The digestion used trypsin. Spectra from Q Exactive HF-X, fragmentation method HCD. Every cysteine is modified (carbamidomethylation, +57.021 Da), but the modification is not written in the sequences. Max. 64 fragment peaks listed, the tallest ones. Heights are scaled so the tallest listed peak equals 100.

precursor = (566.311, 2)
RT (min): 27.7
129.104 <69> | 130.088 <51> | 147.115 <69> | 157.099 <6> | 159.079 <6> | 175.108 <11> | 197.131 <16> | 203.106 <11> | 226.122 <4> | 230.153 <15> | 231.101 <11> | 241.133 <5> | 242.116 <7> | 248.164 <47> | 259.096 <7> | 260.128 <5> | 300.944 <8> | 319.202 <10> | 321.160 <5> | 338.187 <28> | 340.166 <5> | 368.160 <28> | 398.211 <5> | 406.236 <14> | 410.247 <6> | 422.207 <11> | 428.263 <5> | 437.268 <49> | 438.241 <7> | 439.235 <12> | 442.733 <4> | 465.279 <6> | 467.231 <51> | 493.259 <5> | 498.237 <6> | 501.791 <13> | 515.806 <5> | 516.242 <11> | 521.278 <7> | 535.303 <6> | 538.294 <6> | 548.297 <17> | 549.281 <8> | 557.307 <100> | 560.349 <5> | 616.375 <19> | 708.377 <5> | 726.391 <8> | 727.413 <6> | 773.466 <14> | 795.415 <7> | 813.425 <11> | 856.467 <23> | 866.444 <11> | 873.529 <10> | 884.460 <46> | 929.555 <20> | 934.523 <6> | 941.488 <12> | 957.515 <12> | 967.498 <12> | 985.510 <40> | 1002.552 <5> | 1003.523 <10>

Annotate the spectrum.
557.307 (precursor-18(2+)), 129.104 (y1-18), 147.115 (y1), 130.088 (y1-17), 437.268 (y8(2+)), 248.164 (y2), 884.460 (b8), 985.510 (b9), 856.467 (a8), 616.375 (y6), 230.153 (y2-18), 406.236 (y4), 501.791 (y9(2+)), 957.515 (a9), 967.498 (b9-18), 813.425 (b7), 231.101 (a2), 866.444 (b8-18), 873.529 (y8), 319.202 (y3), 726.391 (b6), 795.415 (b7-18), 259.096 (b2), 242.116 (internal-SAT-18), 498.237 (b4-18), 159.079 (internal-SA), 708.377 (b6-18), 428.263 (y8-18(2+)), 398.211 (b7-18(2+)), 493.259 (b9(2+)), 260.128 (internal-SAT), 442.733 (b8(2+))

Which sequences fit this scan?
EETRPLSATK
Certainty: very strong

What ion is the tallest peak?
For m/z 557.307, the assignment is precursor-18(2+): the whole peptide after loss of water.

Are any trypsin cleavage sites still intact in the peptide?
It has none.

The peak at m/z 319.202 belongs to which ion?
At m/z 319.202 the ion is y3, which denotes the last 3 residues (ATK), charge 1+.